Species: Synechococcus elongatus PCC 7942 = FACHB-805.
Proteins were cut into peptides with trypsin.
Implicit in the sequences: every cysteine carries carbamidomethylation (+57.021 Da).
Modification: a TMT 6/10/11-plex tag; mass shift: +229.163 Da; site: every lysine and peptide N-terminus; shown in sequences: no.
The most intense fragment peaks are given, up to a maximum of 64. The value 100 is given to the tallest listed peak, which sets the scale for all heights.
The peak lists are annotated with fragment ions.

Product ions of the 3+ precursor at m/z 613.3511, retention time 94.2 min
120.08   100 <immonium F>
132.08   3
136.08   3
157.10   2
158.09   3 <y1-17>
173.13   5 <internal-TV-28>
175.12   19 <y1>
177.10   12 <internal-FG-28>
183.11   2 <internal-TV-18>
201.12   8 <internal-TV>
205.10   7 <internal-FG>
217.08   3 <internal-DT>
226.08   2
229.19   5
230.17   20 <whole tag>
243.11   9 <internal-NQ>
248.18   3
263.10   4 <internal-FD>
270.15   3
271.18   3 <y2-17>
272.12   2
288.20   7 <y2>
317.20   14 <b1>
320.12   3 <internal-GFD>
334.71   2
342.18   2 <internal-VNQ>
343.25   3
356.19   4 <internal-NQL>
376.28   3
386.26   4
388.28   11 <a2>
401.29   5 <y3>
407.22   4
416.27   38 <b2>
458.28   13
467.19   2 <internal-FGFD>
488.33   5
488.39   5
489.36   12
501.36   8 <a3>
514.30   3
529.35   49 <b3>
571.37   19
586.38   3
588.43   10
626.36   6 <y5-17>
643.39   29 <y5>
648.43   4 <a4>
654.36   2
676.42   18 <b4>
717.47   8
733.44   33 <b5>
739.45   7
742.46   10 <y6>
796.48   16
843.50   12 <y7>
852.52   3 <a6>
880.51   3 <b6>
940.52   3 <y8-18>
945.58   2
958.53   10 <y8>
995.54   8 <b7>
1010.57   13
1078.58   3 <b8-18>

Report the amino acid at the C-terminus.
R = arginine.

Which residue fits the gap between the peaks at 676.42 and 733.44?
The spacing of 57.02 matches glycine (G), whose residue mass is 57.02.

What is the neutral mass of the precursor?
(m/z − 1.00728) × 3 = 1837.031 Da.

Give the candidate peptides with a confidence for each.
1) SVIFGFDTVNQLLR: 95%
Another precursor seems to contribute: LDLPAGVDIEVKL/3 at m/z 614.05, with b2 458.28, y2 489.36, b3 571.37, y3 588.43, y4 717.47, b5 739.45, b6 796.48, y6 945.58, b8 1010.57